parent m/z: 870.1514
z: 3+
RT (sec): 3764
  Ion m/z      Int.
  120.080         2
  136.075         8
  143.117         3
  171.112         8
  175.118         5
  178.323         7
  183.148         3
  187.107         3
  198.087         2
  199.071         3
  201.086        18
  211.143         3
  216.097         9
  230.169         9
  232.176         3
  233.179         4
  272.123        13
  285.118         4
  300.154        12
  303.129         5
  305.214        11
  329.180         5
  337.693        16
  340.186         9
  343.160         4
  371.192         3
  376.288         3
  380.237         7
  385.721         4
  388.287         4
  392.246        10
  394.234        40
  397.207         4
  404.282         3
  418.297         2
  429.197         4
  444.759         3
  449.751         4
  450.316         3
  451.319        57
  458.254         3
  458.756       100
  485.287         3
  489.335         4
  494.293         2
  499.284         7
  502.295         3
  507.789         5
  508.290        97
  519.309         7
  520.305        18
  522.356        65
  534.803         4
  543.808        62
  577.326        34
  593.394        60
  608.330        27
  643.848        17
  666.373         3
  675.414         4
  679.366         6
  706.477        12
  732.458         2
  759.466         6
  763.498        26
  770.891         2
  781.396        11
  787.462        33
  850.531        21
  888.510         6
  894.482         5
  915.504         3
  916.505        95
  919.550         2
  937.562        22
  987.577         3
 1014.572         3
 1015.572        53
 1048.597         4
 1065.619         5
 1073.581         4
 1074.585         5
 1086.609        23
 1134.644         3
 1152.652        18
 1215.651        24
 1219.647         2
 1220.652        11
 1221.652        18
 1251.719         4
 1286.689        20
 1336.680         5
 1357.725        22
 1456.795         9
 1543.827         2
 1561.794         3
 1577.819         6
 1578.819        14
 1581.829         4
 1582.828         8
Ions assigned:
451.32  y1
522.36  y2
593.39  y3
706.48  y4
763.50  y5
850.53  y6
937.56  y7
1065.62  y8
1152.65  y9
1251.72  y10
392.25  b1
520.31  b2
577.33  b3
787.46  b5
916.51  b6
1015.57  b7
1086.61  b8
1215.65  b9
1286.69  b10
1357.73  b11
1456.80  b12
1543.83  b13
919.55  y7-H2O
1048.60  y8-NH3
1134.64  y9-H2O
502.30  b2-H2O
759.47  a5
888.51  a6
987.58  a7
143.12  internal-VA-CO
171.11  internal-VA
183.15  internal-PL-CO
187.11  internal-VS
198.09  internal-SQ-H2O
201.09  internal-AE
211.14  internal-PL
216.10  internal-SQ
272.12  internal-AEA
285.12  internal-SQS-H2O
300.15  internal-EVA
303.13  internal-SQS
329.18  internal-AAVS
340.19  internal-PLE
343.16  internal-AEAA
371.19  internal-VAEA
397.21  internal-GPLE
429.20  internal-EVAE
305.21  intact tag
Proposed sequence: [TMTpro]-SQGPLEVAEAAVSQSSGLAAK[TMTpro] 99%
Formula: C100[13C]14H192N26[15N]4O38
Calculated monoisotopic mass: 2607.4365 Da
Precursor error: -1.6 ppm
Matched intensity: 57%
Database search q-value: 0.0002
From protein: Core histone macro-H2A.2 (MACROH2A2, Q9P0M6)
Position in protein: 251-271
Protein's organism: Homo sapiens
Precursor neutral mass: 2607.432 Da
Order not shown by the fragments: P4-L5

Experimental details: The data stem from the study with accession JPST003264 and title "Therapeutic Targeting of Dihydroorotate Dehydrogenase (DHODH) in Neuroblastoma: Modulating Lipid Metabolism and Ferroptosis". The sample was obtained from Homo sapiens. Recorded for this sample: strain: SK-N-BE(2)C; material: cells; medium: DMEM with 10% fetal bovine serum; mixed conditions: Regorafenib vs DMSO vehicle, DHODH shRNA knockdown vs LacZ control; fraction: fraction 7. enzyme=trypsin. Instrument: Orbitrap Fusion Lumos; fragmentation: HCD.